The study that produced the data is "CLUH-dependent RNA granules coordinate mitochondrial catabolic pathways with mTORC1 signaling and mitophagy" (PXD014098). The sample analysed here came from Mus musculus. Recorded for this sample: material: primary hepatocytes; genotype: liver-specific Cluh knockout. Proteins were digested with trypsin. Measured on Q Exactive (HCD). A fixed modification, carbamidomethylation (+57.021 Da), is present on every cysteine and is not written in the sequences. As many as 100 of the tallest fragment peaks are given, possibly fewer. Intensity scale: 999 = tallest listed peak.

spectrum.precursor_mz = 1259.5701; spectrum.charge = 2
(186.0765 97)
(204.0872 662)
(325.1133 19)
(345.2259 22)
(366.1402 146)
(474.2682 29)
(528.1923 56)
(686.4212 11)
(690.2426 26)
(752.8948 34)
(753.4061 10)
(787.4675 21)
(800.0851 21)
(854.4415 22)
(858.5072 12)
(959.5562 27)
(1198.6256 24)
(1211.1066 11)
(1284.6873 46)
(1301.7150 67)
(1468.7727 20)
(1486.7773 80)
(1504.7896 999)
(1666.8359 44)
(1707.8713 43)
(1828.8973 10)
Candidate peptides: {"EN[Glycan:HexNAc2Hex5]VTATLVELGR": "90%"}
Chemical formula: C101H172N18O55 | Mass error: +1.6 ppm | Explained intensity: 88% | Cleavages seen: 6 of 11 | Precursor neutral mass: 2517.126 Da
Fragment annotation: Y1 = 1504.79 | ox HexNAc = 204.09 | ox HexHexNAc = 366.14 | ox HexNAc-H2O = 186.08 | Y0 = 1301.72 | ox Hex2HexNAc = 528.19 | Y2 = 1707.87 | Y1++ = 752.89 | y4 = 474.27 | y9 = 959.56 | y3 = 345.23 | Y2++ = 854.44 | y7 = 787.47 | y8 = 858.51 | y6 = 686.42